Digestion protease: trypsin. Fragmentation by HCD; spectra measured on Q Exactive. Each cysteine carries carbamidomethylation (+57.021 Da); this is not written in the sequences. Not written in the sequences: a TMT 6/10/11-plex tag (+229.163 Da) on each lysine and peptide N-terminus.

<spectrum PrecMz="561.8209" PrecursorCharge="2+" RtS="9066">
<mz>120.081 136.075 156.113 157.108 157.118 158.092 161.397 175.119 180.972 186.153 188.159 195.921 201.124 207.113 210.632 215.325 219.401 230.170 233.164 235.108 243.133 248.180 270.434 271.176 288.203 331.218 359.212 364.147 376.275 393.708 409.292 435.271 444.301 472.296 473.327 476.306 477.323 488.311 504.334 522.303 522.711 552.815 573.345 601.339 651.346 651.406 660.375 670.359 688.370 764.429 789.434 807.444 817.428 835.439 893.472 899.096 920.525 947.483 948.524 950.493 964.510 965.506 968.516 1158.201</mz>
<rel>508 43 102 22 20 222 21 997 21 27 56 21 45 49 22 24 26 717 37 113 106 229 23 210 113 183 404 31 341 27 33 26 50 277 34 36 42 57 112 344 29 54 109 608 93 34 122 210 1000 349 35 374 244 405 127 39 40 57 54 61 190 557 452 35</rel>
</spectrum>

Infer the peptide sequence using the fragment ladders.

With a charge of 2+, the precursor at m/z 561.8209 amounts to 1121.627 Da as a neutral molecule.

y fragments, read from the C-terminus, starting with one water and one proton (19.018):
y1 175.119: +156.101 = R
y2 288.203: +113.084 = L/I
y3 435.271: +147.068 = F
y4 522.303: +87.032 = S
y5 651.346: +129.043 = E
y6 764.429: +113.083 = L/I
From the final y ion to the full peptide (MH+): 358.21 = E with the terminal +229.16

b ladder (N-terminus first), start = proton (1.007):
b1 359.212: +358.205 = E with the terminal +229.16
b2 472.296: +113.084 = L/I
b3 601.339: +129.043 = E
b4 688.370: +87.031 = S
b5 835.439: +147.069 = F
b6 948.524: +113.085 = L/I
Beyond the last b ion, up to the whole peptide (MH+, less water): 156.10 = R

Sequence matched: ELESFLR (theoretical mass 1121.628 Da). The steps do not tell L from I, so the letters chosen there are not shown by the ladders.

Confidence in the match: 99%
Marked peaks: 120.081 -> imm. F, 157.108 -> y1-H2O, 158.092 -> y1-NH3, 175.119 -> y1, 207.113 -> internal-SF-CO, 230.170 -> whole tag, 235.108 -> internal-SF, 243.133 -> internal-LE, 271.176 -> y2-NH3, 288.203 -> y2, 331.218 -> a1, 359.212 -> b1, 364.147 -> internal-ESF, 435.271 -> y3, 444.301 -> a2, 472.296 -> b2, 522.303 -> y4, 552.815 -> precursor-H2O^2+, 573.345 -> a3, 601.339 -> b3, 651.346 -> y5, 660.375 -> a4, 670.359 -> b4-H2O, 688.370 -> b4, 764.429 -> y6, 807.444 -> a5, 817.428 -> b5-H2O, 835.439 -> b5, 920.525 -> a6, 948.524 -> b6